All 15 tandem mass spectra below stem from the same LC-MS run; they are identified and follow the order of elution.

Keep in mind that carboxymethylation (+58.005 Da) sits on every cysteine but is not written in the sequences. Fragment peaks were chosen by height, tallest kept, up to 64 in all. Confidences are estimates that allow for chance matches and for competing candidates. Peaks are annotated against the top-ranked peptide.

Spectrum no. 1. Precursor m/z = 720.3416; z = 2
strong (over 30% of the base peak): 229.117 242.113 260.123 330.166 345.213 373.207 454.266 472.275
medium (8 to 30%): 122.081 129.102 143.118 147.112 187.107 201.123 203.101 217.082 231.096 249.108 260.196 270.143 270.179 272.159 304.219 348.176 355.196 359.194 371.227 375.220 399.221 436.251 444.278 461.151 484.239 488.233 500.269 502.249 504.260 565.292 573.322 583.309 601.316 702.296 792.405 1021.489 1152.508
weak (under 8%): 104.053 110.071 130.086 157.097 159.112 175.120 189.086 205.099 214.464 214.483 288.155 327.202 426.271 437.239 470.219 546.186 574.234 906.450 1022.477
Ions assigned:
y2: 260.20
y1: 147.11
y9: 1021.49
y1-18: 129.10
b3-18: 270.14
y10: 1152.51
y7: 792.41
b2: 187.11
y8: 906.45
Imm-M: 104.05
b3: 288.16
y1-17: 130.09
a2: 159.11
Likeliest peptide: VSTMDNTQESSLK (90%)
Mods: none
Precursor mass error: +5.3 ppm
Cleavages seen: 7 of 12
Precursor neutral mass: 1438.669 Da

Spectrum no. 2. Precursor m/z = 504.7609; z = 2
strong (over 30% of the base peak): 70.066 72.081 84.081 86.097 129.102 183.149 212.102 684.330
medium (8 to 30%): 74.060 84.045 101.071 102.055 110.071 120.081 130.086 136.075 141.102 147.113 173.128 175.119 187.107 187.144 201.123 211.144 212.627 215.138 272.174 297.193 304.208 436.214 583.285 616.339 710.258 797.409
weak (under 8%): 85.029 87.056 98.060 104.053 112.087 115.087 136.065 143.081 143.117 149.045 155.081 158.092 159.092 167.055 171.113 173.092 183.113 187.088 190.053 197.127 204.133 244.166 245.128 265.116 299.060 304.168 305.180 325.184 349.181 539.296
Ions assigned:
Imm-L/I: 86.10
Imm-P: 70.07
y6: 684.33
b3: 212.10
y1: 175.12
y5: 583.29
a4: 297.19
Imm-T: 74.06
Imm-F: 120.08
y4: 436.21
y7: 797.41
Imm-R-17: 112.09
y3: 349.18
b4: 325.18
a2: 87.06
y2-17: 245.13
y1-17: 158.09
Likeliest peptide: GGPITFSSSR (99%)
Mods: none
Precursor mass error: +3.6 ppm
Cleavages seen: 6 of 9
Precursor neutral mass: 1007.507 Da

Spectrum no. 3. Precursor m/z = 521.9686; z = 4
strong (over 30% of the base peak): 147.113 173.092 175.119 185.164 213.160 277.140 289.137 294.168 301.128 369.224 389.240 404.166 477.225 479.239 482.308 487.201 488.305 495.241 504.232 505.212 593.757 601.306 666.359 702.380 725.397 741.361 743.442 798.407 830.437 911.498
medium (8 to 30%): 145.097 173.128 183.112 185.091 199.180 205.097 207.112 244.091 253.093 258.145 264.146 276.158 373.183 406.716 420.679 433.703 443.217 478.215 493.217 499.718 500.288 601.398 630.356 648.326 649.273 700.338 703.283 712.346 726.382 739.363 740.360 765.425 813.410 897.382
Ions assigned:
y1: 175.12
y10^2+: 593.76
y11-17^2+: 649.27
y7: 897.38
y6^2+: 420.68
y3: 443.22
y8^2+: 499.72
Likeliest peptide: YGDGGSSFQSTTGHCVHMR (90%)
Mods: only the fixed ones
Precursor mass error: -1.1 ppm
Cleavages seen: 6 of 18
Precursor neutral mass: 2083.845 Da

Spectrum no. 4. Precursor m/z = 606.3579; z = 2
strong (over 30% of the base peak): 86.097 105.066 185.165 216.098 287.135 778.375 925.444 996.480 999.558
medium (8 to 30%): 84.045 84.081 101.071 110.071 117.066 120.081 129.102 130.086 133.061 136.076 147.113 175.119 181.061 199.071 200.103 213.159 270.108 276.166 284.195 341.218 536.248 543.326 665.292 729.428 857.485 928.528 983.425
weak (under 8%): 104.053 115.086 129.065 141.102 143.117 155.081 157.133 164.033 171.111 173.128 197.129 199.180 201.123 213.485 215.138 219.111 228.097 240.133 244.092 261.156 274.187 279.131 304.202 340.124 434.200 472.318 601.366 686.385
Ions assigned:
Imm-L/I: 86.10
a2: 185.17
y9: 999.56
y1: 175.12
b2: 213.16
Imm-Q: 101.07
Imm-E-18: 84.05
y6: 729.43
b3: 284.20
y8: 928.53
y7: 857.49
y5: 601.37
Likeliest peptide: IVAAQQELLAR (99%)
Mods: none
Precursor mass error: -1.8 ppm
Cleavages seen: 6 of 10
Precursor neutral mass: 1210.701 Da

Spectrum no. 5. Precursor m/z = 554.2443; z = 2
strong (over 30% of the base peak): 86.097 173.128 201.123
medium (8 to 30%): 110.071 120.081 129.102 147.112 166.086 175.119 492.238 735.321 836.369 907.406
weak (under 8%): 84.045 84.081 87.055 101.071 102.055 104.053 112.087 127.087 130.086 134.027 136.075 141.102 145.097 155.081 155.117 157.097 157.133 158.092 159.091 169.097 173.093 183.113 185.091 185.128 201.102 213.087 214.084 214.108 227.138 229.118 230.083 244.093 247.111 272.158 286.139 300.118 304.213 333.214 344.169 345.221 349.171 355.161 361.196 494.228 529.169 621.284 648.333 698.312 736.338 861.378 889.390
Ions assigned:
y1: 147.11
y1-18: 129.10
Imm-F: 120.08
y7: 861.38
Imm-K-17: 84.08
Imm-Y: 136.08
b2: 247.11
y1-17: 130.09
b2-64: 183.11
y6: 698.31
Imm-M: 104.05
y3: 333.21
y4: 494.23
Likeliest peptide: VM[Oxidation]YGFCSVK (90%)
Mods: oxidation on M2
Precursor mass error: -3.3 ppm
Cleavages seen: 5 of 8
Precursor neutral mass: 1106.474 Da

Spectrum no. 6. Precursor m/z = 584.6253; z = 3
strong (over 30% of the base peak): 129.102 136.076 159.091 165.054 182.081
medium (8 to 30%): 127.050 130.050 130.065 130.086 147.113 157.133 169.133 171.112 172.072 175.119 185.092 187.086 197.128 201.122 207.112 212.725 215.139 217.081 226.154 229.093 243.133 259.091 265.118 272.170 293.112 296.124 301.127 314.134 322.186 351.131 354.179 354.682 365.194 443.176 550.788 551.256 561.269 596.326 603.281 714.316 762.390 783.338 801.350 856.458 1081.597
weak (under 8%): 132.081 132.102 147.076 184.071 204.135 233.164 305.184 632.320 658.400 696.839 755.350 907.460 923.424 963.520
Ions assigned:
Imm-Y: 136.08
y7: 856.46
internal PSEE: 443.18
y13^2+: 762.39
y2-18: 243.13
y9: 1081.60
y4: 561.27
b3: 229.09
internal PSE-18: 296.12
internal PSE: 314.13
y1: 132.10
internal PKPVVH: 658.40
Likeliest peptide: GGNPSEEPKPVVHYEI (90%)
Mods: none
Precursor mass error: +0.8 ppm
Cleavages seen: 5 of 15
Precursor neutral mass: 1750.854 Da

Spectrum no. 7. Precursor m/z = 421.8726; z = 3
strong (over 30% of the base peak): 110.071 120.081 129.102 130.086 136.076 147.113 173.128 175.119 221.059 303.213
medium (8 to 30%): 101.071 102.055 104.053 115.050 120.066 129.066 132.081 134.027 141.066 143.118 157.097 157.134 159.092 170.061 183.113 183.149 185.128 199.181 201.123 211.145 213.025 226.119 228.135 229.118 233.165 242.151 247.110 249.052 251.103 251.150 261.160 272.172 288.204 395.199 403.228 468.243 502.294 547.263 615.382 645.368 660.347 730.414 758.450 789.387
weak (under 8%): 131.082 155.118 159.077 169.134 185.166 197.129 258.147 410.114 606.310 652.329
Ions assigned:
Imm-H: 110.07
y1-18: 129.10
Imm-F: 120.08
a2: 221.06
y1: 147.11
y1-17: 130.09
Imm-Q: 101.07
Imm-E: 102.06
y6^2+: 395.20
b2: 249.05
y6: 789.39
y5: 652.33
y2-18: 258.15
Likeliest peptide: SCLLHQFTEK (90%)
Mods: only the fixed ones
Precursor mass error: -0.4 ppm
Cleavages seen: 4 of 9
Precursor neutral mass: 1262.596 Da

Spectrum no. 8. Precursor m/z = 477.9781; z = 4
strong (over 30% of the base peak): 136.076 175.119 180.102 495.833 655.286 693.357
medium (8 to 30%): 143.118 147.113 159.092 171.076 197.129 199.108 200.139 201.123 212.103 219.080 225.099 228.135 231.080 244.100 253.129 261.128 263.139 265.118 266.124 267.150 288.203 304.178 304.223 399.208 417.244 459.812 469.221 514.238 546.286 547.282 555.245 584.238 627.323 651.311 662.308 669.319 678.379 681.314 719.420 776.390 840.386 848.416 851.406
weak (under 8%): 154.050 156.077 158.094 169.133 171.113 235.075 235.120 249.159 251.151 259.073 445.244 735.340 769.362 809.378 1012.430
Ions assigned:
y1: 175.12
y9^2+: 555.25
y3: 399.21
y5: 627.32
y4: 514.24
b7-18: 669.32
b2: 199.11
y7: 851.41
y1-17: 158.09
a2: 171.11
y8: 1012.43
Likeliest peptide: TPNLSSSLPCSHLDSHR (99%)
Mods: only the fixed ones
Precursor mass error: +1.9 ppm
Cleavages seen: 8 of 16
Precursor neutral mass: 1907.883 Da

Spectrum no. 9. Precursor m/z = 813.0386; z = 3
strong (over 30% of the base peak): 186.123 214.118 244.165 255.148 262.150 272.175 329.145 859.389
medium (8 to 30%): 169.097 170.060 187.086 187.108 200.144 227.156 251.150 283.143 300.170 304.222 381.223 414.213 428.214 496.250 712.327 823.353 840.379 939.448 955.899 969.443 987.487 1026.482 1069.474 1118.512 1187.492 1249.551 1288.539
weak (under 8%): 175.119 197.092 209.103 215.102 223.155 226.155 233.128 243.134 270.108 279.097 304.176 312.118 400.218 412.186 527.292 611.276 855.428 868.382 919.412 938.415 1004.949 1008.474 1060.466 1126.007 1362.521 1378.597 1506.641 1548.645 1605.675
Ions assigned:
a2: 272.18
y8: 859.39
y2: 262.15
internal QAE: 329.15
internal MKPG: 414.21
b2: 300.17
y19^2+: 1069.47
y9: 987.49
y17^2+: 969.44
y11: 1249.55
y10: 1118.51
y18^2+: 1004.95
y12: 1378.60
y1: 175.12
y20^2+: 1126.01
y19-18^2+: 1060.47
y15^2+: 868.38
y13: 1506.64
Likeliest peptide: WIEATTTQQEMMKPGQAEDSR (99%)
Mods: none
Precursor mass error: -4.5 ppm
Cleavages seen: 13 of 20
Precursor neutral mass: 2436.094 Da

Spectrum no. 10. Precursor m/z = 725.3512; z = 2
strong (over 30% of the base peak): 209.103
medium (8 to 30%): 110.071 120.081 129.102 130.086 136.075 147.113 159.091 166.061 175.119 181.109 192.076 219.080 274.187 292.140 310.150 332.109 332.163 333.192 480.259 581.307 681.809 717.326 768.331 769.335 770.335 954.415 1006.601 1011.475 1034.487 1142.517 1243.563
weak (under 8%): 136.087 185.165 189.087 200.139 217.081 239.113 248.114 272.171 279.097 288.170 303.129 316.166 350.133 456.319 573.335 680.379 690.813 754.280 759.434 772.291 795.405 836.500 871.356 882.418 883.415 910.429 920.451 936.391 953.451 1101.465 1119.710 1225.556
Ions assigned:
y2: 274.19
y1: 175.12
y9: 1034.49
b2: 189.09
y8: 920.45
y7: 759.43
y5: 573.34
b3: 303.13
Likeliest peptide: STNLNCSVIADVR (90%)
Mods: only the fixed ones
Precursor mass error: -3.5 ppm
Cleavages seen: 8 of 12
Precursor neutral mass: 1448.688 Da

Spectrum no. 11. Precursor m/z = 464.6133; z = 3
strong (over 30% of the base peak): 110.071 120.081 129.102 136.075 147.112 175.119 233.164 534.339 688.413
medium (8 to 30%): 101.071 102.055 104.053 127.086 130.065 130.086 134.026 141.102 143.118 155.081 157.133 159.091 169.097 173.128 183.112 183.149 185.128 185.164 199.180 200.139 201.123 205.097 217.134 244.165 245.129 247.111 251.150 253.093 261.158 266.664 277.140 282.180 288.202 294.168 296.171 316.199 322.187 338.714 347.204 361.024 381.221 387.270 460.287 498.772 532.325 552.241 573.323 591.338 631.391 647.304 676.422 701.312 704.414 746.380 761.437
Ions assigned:
Imm-F: 120.08
Imm-H: 110.07
y1: 175.12
y6: 688.41
y4: 534.34
y5: 631.39
y3: 387.27
b5: 591.34
b5-18: 573.32
y5^2+: 316.20
b7: 761.44
y2: 288.20
b2: 294.17
b7^2+: 381.22
b5^2+: 296.17
a6: 676.42
b6: 704.41
b2-17: 277.14
Likeliest peptide: HRPLSLGPFVIR (99%)
Mods: none
Precursor mass error: -1.2 ppm
Cleavages seen: 8 of 11
Precursor neutral mass: 1390.818 Da

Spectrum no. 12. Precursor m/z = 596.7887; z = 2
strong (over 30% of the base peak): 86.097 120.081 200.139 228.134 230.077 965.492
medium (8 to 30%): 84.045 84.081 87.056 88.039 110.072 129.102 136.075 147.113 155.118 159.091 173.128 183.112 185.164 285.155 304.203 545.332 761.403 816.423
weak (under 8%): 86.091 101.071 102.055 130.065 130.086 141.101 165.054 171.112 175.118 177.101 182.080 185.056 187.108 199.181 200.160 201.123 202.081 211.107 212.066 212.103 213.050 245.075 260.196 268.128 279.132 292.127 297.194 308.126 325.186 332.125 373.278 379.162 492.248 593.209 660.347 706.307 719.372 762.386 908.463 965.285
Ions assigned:
Imm-L/I: 86.10
b2: 230.08
Imm-F: 120.08
a1: 88.04
y1: 147.11
y7: 816.42
y1-18: 129.10
Imm-K-17: 84.08
Imm-N: 87.06
a2: 202.08
internal PNI: 325.19
y3: 379.16
y1-17: 130.09
b2-17: 213.05
b2-18: 212.07
y4: 492.25
y2: 308.13
y6: 719.37
Likeliest peptide: DNFPNILACK (99%)
Mods: only the fixed ones
Precursor mass error: +2.9 ppm
Cleavages seen: 7 of 9
Precursor neutral mass: 1191.563 Da

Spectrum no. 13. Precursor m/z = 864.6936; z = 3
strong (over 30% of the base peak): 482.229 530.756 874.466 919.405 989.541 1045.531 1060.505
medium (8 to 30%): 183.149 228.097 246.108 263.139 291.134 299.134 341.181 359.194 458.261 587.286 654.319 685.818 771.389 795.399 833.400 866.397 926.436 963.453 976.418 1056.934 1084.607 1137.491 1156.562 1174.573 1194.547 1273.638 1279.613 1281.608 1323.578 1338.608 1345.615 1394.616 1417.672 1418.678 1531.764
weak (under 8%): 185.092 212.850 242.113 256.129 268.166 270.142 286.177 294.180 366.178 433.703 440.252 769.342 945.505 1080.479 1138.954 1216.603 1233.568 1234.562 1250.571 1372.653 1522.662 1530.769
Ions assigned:
y15^2+: 919.41
b4-18: 299.13
b3-18: 228.10
y11: 1394.62
y7: 926.44
y10: 1323.58
y9: 1194.55
y17^2+: 1056.93
y16^2+: 976.42
y6: 795.40
b3: 246.11
y12: 1522.66
Likeliest peptide: SASAYCNPSMQAEMHMEQSLYR (90%)
Mods: only the fixed ones
Precursor mass error: +1.6 ppm
Cleavages seen: 10 of 21
Precursor neutral mass: 2591.059 Da
Probably mixed in: SSSTGNLLDKDDLAIPPPDYGATSR [z=3] - y6 654.32, y7 769.34, y8 866.40, y9 963.45, y10 1060.51, b14 1417.67, b15 1530.77

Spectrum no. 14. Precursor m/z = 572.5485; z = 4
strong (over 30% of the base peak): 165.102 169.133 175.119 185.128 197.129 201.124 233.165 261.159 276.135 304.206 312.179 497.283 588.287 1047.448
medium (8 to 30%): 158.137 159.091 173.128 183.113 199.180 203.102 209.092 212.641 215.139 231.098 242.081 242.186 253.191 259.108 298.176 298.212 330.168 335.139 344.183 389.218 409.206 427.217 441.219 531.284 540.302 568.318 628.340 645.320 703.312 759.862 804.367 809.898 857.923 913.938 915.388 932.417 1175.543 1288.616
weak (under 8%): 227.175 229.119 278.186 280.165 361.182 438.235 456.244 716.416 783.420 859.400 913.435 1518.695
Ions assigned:
b2: 185.13
y1: 175.12
y8: 1047.45
y2: 312.18
y4: 588.29
b3: 298.21
y14^2+: 857.92
y7: 932.42
y6: 804.37
internal PVTE: 427.22
y5: 703.31
y9: 1175.54
y12^2+: 759.86
y10: 1288.62
internal LFQ: 389.22
y3: 441.22
internal TEL: 344.18
internal PVT: 298.18
y15-17^2+ isotope: 913.94
internal PVTEL: 540.30
internal VTE: 330.17
y7-17: 915.39
internal PVT-18: 280.17
y15-17^2+: 913.44
Likeliest peptide: ALLFQPVTELKDQTDFEHR (99%)
Mods: none
Precursor mass error: +0.2 ppm
Cleavages seen: 14 of 18
Precursor neutral mass: 2286.165 Da

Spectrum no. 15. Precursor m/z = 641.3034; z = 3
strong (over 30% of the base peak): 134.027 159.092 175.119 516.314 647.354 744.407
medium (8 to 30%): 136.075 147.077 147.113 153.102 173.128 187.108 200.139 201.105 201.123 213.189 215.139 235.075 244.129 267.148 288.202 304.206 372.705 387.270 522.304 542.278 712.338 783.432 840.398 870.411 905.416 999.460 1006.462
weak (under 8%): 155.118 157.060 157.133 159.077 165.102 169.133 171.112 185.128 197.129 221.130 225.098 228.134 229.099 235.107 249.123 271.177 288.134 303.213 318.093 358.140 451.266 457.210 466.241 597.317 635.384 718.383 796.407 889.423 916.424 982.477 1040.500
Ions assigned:
y6: 744.41
y1: 175.12
y5: 647.35
y4: 516.31
Imm-W: 159.09
y6^2+: 372.71
y7: 905.42
y3: 387.27
internal PM-28: 201.11
b9-18: 999.46
y2: 288.20
y8: 1006.46
b7-18: 712.34
b5: 542.28
b2: 159.08
internal TF: 249.12
b3-18: 288.13
internal PMEV: 457.21
internal PM: 229.10
y2-17: 271.18
internal PME: 358.14
internal TF-28: 221.13
b8: 916.42
internal HS: 225.10
Likeliest peptide: GTFVHSTWTCPMEVLR (99%)
Mods: only the fixed ones
Precursor mass error: +1.1 ppm
Cleavages seen: 10 of 15
Precursor neutral mass: 1920.888 Da

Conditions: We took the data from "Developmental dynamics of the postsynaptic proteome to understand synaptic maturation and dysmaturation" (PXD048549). The study covers Callithrix jacchus and Mus musculus. The sample: health: normal; time: adult; extract: postsynaptic density fraction. Protease used: trypsin. Peptides were fragmented with HCD and the spectra were recorded on Q Exactive HF-X.